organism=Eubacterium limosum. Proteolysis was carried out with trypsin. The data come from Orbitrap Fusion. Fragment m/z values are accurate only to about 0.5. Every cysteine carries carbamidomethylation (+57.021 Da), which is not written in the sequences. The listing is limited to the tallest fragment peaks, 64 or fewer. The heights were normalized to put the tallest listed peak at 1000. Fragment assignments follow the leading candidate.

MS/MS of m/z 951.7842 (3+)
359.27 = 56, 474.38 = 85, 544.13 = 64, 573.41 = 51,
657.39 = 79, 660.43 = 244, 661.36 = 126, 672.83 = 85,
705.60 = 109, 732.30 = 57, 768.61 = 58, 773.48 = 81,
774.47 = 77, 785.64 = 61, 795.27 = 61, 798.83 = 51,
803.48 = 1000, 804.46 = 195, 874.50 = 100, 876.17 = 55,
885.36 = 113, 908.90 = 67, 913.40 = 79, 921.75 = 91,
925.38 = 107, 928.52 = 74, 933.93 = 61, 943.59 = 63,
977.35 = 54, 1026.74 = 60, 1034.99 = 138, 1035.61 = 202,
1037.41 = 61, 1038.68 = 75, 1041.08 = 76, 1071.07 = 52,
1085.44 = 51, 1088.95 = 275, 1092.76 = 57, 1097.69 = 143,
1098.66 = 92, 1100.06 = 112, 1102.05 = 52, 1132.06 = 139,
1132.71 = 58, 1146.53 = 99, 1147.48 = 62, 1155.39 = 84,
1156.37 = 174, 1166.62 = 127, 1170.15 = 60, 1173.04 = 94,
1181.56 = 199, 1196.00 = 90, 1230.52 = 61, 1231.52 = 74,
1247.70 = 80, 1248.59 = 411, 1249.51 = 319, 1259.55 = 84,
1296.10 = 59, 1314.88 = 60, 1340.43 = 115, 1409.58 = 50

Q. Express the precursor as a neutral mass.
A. 2852.331 Da = 3 × (m/z − 1.00728).

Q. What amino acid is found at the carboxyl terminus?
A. That is lysine (K).

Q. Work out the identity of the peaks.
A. y_3 at 359.27, y_4 at 474.38, y_5 at 573.41, y_6 at 660.43, y_7 at 773.48, y_8 at 874.50, y_9 at 1037.41, y_10 at 1166.62, y_12 at 1409.58, y_12²⁺ at 705.60, y_14²⁺ at 803.48, y_15²⁺ at 885.36, y_16²⁺ at 913.40, y_18²⁺ at 1034.99, y_20²⁺ at 1155.39, b_5 at 544.13, b_6 at 657.39, b_7 at 785.64, b_10 at 1085.44, b_11 at 1248.59, b_16²⁺ at 908.90, b_18²⁺ at 1041.08, b_19²⁺ at 1097.69, b_11-H2O at 1230.52, b_11-NH3 at 1231.52, b_20-H2O²⁺ at 1132.06, b_21-H2O²⁺ at 1181.56, y_6 iso1 at 661.36, b_11 iso1 at 1249.51

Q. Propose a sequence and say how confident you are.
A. SVEEVLQDQGYPVNEEYTISVDPDK (0.99)

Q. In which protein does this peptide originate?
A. G5 domain-containing protein (B2M23_04100, A0AAC9QSG2), residues 70 to 94; it is shared, with other genes numbering 1.

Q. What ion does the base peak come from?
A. The peak at m/z 803.48 belongs to y_14²⁺, i.e. the last 14 residues (PVNEEYTISVDPDK), charge 2+.

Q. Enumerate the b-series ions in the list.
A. b5, b6, b7, b10, b11, b16, b18 and b19.

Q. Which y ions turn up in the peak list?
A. y3, y4, y5, y6, y7, y8, y9, y10, y12, y14, y15, y16, y18 and y20.